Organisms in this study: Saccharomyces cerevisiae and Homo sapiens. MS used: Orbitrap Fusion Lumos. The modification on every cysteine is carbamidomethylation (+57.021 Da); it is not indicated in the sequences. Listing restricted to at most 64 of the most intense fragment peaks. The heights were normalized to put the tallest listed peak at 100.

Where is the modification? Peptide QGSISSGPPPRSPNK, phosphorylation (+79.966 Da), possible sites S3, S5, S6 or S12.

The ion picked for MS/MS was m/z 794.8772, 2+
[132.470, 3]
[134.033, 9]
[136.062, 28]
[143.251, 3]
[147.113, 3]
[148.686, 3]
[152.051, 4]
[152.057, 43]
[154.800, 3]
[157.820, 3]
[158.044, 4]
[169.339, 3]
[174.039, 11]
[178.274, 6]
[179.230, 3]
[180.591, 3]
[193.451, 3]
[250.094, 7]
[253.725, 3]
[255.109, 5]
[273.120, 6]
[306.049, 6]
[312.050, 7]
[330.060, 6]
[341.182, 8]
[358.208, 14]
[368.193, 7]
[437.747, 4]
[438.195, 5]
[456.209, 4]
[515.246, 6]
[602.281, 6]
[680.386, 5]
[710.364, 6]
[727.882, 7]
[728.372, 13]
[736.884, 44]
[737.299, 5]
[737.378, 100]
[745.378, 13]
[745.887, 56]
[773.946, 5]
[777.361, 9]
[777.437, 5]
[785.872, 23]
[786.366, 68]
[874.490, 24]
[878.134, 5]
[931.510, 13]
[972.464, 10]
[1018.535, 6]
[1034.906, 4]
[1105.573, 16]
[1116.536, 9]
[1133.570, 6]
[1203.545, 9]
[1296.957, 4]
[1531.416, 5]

There is a fit between y9^2 at 515.246 and y8 at 972.464 and S12, and none between y9^2 at 515.246 and y8 at 972.464 and S6. The modification must be on S12, not on S5, to fit y9^2 at 515.246, y8 at 972.464 and y10 at 1116.536. Agreement with y8 at 972.464, y10 at 1116.536 and y11 at 1203.545 is found for S12 but not for S3. The modification is placed on S12, which gives QGSISSGPPPRS[Phospho]PNK.

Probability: 0.99
Peaks accounted for:
- 147.113: y1
- 255.109: b3-H2O
- 273.120: b3
- 341.182: y3-NH3
- 358.208: y3
- 368.193: b4-H2O
- 437.747: y8-H3PO4^2
- 456.209: b5-NH3
- 515.246: y9^2
- 602.281: y11^2
- 680.386: y6-H3PO4
- 745.887: prec-H3PO4^2
- 777.437: y7-H3PO4
- 785.872: prec-H2O^2
- 786.366: prec-NH3^2
- 874.490: y8-H3PO4
- 931.510: y9-H3PO4
- 972.464: y8
- 1018.535: y10-H3PO4
- 1105.573: y11-H3PO4
- 1116.536: y10
- 1133.570: b12-H3PO4
- 1203.545: y11